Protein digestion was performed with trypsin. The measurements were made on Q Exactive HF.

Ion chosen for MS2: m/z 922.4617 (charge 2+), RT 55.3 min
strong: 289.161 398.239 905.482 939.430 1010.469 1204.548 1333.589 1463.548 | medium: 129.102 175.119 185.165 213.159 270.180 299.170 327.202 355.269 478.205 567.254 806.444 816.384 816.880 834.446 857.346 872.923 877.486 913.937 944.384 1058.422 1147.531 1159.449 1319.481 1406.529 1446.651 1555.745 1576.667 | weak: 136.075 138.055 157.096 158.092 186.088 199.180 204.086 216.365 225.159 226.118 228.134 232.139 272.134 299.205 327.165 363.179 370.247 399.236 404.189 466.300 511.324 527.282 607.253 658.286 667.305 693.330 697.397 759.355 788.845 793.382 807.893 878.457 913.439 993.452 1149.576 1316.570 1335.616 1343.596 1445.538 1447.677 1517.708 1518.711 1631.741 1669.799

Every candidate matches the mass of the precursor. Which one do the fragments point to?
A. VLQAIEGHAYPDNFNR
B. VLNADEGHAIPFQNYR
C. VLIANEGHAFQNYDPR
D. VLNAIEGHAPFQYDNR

Answer D: VLNAIEGHAPFQYDNR.

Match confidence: secure
Fragment assignments:
mz,ion
136.08,imm Y
158.09,y1-NH3
175.12,y1
185.17,a2
186.09,NA internal
213.16,b2
228.13,LN internal
272.13,y2-NH3
289.16,y2
299.17,LNA internal
299.21,a3
327.20,b3
370.25,a4
398.24,b4
404.19,y3
511.32,b5
567.25,y4
658.29,y11-H2O++
667.31,y11++
759.36,y13++
816.38,y14++
816.88,y14++ M+1
834.45,b8
872.92,y15++
877.49,a9
905.48,b9
913.44,p-H2O++
913.94,p-NH3++
939.43,y7
993.45,y8-NH3
1010.47,y8
1147.53,y9
1204.55,y10
1316.57,y11-NH3
1333.59,y11
1517.71,y13
1518.71,y13 M+1
1555.75,b14
1631.74,y14
1669.80,b15
Probable second peptide in the scan: VGLIGSC[+57.0215]TNSSYEDMGR (2+), giving b2 157.10, y2 232.14, b3 270.18, y3 363.18, y4 478.21, y5 607.25, y7 857.35, y9 1058.42, y12 1406.53, y13 1463.55